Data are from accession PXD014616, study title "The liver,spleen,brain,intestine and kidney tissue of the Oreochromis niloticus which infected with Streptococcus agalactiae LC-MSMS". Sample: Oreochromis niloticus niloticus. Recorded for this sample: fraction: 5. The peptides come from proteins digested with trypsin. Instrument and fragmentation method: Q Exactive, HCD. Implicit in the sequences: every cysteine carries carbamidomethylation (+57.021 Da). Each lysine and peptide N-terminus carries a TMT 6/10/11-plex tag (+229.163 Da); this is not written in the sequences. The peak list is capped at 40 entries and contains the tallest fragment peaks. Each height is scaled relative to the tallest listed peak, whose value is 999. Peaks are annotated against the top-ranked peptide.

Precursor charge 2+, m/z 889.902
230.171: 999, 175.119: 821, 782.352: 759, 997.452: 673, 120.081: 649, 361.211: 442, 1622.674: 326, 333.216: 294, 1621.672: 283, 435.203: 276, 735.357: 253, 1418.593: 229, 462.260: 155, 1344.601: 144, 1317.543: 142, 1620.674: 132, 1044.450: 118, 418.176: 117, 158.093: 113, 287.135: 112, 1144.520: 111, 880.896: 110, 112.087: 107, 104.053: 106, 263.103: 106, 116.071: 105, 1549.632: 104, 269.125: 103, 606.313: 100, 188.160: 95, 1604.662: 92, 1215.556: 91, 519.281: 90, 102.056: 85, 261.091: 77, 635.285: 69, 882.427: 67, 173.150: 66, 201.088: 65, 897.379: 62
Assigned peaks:
- cleaved tag, 230.171
- y1, 175.119
- y6, 782.352
- b7, 997.452
- immonium F, 120.081
- b1, 361.211
- a1, 333.216
- y3, 435.203
- b5, 735.357
- y12, 1418.593
- b2, 462.260
- b10, 1344.601
- y11, 1317.543
- y8, 1044.450
- y3-NH3, 418.176
- y1-NH3, 158.093
- y2-NH3, 287.135
- b8, 1144.520
- precursor-H2O++, 880.896
- immonium R-NH3, 112.087
- immonium M, 104.053
- internal FD, 263.103
- b4, 606.313
- b9, 1215.556
- b3, 519.281
- immonium E, 102.056
- internal EM, 261.091
- y5, 635.285
- b6, 882.427
- internal AE, 201.088
- y7, 897.379
Rank 1: MTGSEFDFAEMER (prob. 99%)
Modified residues: only the fixed ones
Intensity explained: 85%
Bond coverage: 11 of 12
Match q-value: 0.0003
Protein match: Rab GDP dissociation inhibitor (GDI2, A0A669DZS6)
Location: 434-446
Residues whose order the peaks leave open: M11-E12